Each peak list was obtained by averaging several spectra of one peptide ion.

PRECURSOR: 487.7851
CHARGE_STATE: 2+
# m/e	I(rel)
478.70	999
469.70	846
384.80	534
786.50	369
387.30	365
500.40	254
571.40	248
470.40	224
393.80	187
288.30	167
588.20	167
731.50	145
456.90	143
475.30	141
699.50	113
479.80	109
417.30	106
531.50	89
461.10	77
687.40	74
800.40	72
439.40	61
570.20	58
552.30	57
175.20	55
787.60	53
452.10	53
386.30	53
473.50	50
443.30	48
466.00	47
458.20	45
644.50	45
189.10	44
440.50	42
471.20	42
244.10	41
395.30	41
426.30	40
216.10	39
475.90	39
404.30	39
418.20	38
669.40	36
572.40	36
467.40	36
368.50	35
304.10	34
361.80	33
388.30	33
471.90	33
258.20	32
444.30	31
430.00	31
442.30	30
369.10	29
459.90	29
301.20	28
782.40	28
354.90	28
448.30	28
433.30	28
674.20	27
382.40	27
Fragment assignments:
- p-H2O²⁺, 478.70
- y7-H2O²⁺, 384.80
- y7, 786.50
- y3, 387.30
- y4, 500.40
- y5, 571.40
- y7²⁺, 393.80
- y2, 288.30
- b6, 588.20
- b5, 475.30
- y6, 699.50
- b7, 687.40
- b8, 800.40
- y1, 175.20
- y7 isotope, 787.60
- b5-NH3, 458.20
- b2, 189.10
- b4, 404.30
- b7-H2O, 669.40
- y5 isotope, 572.40
- y3 isotope, 388.30
- b3-H2O, 258.20
- b8-H2O, 782.40
First choice: STSQAIVLR (near certain)
Formula: C41H75N13O14
Matched intensity: 58%
Species: Schizosaccharomyces pombe
Residues the ladder does not order: S1-T2

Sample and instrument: Taxon: Schizosaccharomyces pombe. Fragmentation by CID. Expect fragment mass errors of up to 0.5 m/z.